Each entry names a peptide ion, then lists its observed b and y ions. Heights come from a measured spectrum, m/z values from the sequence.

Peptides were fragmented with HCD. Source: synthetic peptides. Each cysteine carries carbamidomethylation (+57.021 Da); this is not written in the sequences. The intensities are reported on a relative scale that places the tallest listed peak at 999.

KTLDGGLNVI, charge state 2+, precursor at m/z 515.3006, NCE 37
132.102 639 y1
230.150 50 b2
231.170 190 y2
343.234 70 b3
458.261 230 b4
572.304 709 b6
685.388 529 b7
799.431 999 b8
898.499 130 b9

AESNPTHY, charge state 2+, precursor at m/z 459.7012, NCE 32
182.081 30 y1
201.087 799 b2
259.124 80 y4^2+
288.119 80 b3
319.140 949 y2
420.188 180 y3
517.241 999 y4
631.283 140 y5
718.315 629 y6
847.358 60 y7

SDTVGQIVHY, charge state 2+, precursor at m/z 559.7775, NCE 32
182.081 30 y1
203.066 400 b2
304.114 450 b3
319.140 849 y2
403.182 20 b4
408.224 20 y7^2+
418.208 250 y3
531.293 120 y4
659.351 60 y5
716.373 999 y6
815.441 240 y7
916.489 110 y8

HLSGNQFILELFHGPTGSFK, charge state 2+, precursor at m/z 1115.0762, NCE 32
147.113 21 y1
251.150 999 b2
294.181 42 y2
338.182 104 b3
381.213 42 y3
395.204 42 b4
438.235 104 y4
509.247 125 b5
539.282 42 y5
636.335 270 y6
637.305 187 b6
693.357 812 y7
784.374 250 b7
797.412 21 b14^2+
830.416 479 y8
897.458 250 b8
924.973 21 b17^2+
968.489 83 b18^2+
977.484 270 y9
990.005 166 y18^2+
1010.542 125 b9
1046.547 62 y19^2+
1090.568 208 y10
1139.584 187 b10
1219.611 208 y11
1252.668 146 b11
1332.695 354 y12
1399.737 146 b12
1445.779 208 y13
1536.796 104 b13
1592.847 166 y14
1593.817 166 b14
1720.906 21 y15
1891.970 83 y17
1979.002 187 y18

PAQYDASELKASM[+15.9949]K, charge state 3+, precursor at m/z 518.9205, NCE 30
147.113 176 y1
169.097 705 b2
290.660 118 y5^2+
294.148 59 y2
297.156 529 b3
347.202 323 y6^2+
381.180 147 y3
411.723 29 y7^2+
452.217 470 y4
455.239 176 y8^2+
460.219 88 b4
490.758 999 y9^2+
548.271 264 y10^2+
575.246 264 b5
580.312 353 y5
629.803 646 y11^2+
631.307 59 b12^2+
646.283 88 b6
693.396 206 y6
693.832 500 y12^2+
729.351 676 y13^2+
733.315 59 b7
822.439 88 y7
862.358 88 b8
909.471 118 y8
975.442 29 b9
980.508 88 y9
1095.535 118 y10
1258.598 88 y11

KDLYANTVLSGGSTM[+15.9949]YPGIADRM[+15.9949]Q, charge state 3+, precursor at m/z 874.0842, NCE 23
147.076 120 y1
244.129 10 b2
294.112 20 y2
357.213 10 b3
450.213 40 y3
452.221 559 y8^2+
453.240 20 b8^2+
509.782 20 b9^2+
520.277 40 b4
533.753 160 y9^2+
565.240 120 y4
591.314 40 b5
607.271 40 y10^2+
610.320 40 b12^2+
636.277 280 y5
657.794 30 y11^2+
701.310 10 y12^2+
705.357 40 b6
729.821 20 y13^2+
749.361 60 y6
758.332 60 y14^2+
777.877 100 b15^2+
801.848 70 y15^2+
806.404 150 b7
858.390 100 y16^2+
859.409 90 b16^2+
903.435 999 y8
905.473 180 b8
907.935 20 b17^2+
936.446 30 b18^2+
992.988 20 b19^2+
1018.557 120 b9
1066.499 170 y9
1105.589 60 b10
1162.610 20 b11
1213.534 50 y10
1219.632 30 b12
1306.664 30 b13

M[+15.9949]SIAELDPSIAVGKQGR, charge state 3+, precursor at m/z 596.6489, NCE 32
175.119 90 y1
232.140 20 y2
235.075 330 b2
273.161 10 y5^2+
322.696 20 y6^2+
348.159 380 b3
358.214 40 y7^2+
360.199 50 y3
414.756 50 y8^2+
419.196 20 b4
458.272 10 y9^2+
488.294 50 y4
506.799 999 y10^2+
545.315 320 y5
564.312 200 y11^2+
620.854 270 y12^2+
644.384 250 y6
685.375 240 y13^2+
715.421 400 y7
720.894 500 y14^2+
776.349 60 b7
777.436 60 y15^2+
820.952 20 y16^2+
828.505 80 y8
915.537 110 y9
1012.590 450 y10
1127.617 100 y11

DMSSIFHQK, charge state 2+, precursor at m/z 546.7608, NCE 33
147.113 110 y1
247.075 400 b2
275.171 160 y2
334.107 60 b3
336.695 50 y5^2+
380.211 40 y6^2+
412.230 380 y3
421.139 20 b4
423.727 160 y7^2+
489.247 40 y8^2+
559.299 410 y4
672.383 200 y5
759.415 380 y6
818.350 20 b7
846.447 999 y7
946.409 10 b8

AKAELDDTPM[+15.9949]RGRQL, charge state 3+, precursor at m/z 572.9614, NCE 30
200.139 210 b2
271.176 40 b3
400.219 30 b4
487.764 300 y8^2+
545.277 110 y9^2+
602.791 80 y10^2+
628.330 20 b6
659.333 150 y11^2+
723.854 230 y12^2+
743.357 60 b7
759.372 999 y13^2+
823.420 10 y14^2+

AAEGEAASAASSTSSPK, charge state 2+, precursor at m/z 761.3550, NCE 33
143.081 629 b2
147.113 50 y1
244.166 470 y2
272.124 260 b3
329.146 330 b4
331.198 260 y3
418.230 170 y4
458.188 270 b5
519.277 150 y5
529.225 210 b6
600.262 80 b7
606.309 200 y6
687.294 30 b8
693.341 360 y7
758.332 20 b9
764.378 539 y8
829.369 10 b10
835.416 450 y9
922.448 999 y10
993.485 769 y11
1064.522 679 y12
1193.564 100 y13
1250.586 250 y14
1379.629 40 y15

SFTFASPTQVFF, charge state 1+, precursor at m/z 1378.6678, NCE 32
166.086 84 y1
235.108 520 b2
313.155 929 y2
336.155 999 b3
412.223 56 y3
483.224 380 b4
540.282 183 y4
554.261 535 b5
641.293 605 b6
738.382 844 y6
825.414 211 y7
839.393 113 b8
967.452 183 b9
1066.520 197 b10